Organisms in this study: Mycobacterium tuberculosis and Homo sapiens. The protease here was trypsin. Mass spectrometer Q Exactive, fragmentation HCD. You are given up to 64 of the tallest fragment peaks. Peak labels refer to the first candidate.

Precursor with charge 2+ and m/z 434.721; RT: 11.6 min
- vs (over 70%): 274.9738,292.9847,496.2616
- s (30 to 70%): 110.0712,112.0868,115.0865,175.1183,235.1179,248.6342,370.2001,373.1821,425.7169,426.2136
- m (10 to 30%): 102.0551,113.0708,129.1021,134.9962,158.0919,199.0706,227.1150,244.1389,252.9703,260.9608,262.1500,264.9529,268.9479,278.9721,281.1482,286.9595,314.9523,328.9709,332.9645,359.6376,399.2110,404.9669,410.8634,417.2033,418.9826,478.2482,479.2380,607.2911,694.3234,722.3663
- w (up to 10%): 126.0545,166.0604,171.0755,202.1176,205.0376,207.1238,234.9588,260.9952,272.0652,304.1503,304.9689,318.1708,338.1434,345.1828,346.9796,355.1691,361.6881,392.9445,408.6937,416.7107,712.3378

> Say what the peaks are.
a1	102.0551
Imm-H	110.0712
Imm-R-NH3	112.0868
y1-NH3	158.0919
y1	175.1183
b2-H2O	199.0706
internal PH-CO	207.1238
internal PH	235.1179
y2-H2O	244.1389
y4 2+	248.6342
y2	262.1500
b5 2+	304.1503
y5-NH3 2+	318.1708
a3	345.1828
b3-H2O	355.1691
y6-NH3 2+	361.6881
y6 2+	370.2001
b3	373.1821
y3	399.2110
precursor-H2O 2+	425.7169
y4-H2O	478.2482
y4-NH3	479.2380
y4	496.2616
b5	607.2911
b6	694.3234
y6-NH3	722.3663

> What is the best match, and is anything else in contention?
ESRPHSR (98%)

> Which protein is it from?
Cathepsin G (CTSG, P08311, Homo sapiens), residues 26 to 32.

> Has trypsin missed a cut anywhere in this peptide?
Missed cleavages: none.

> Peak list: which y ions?
y1, y2, y3, y4 and y6.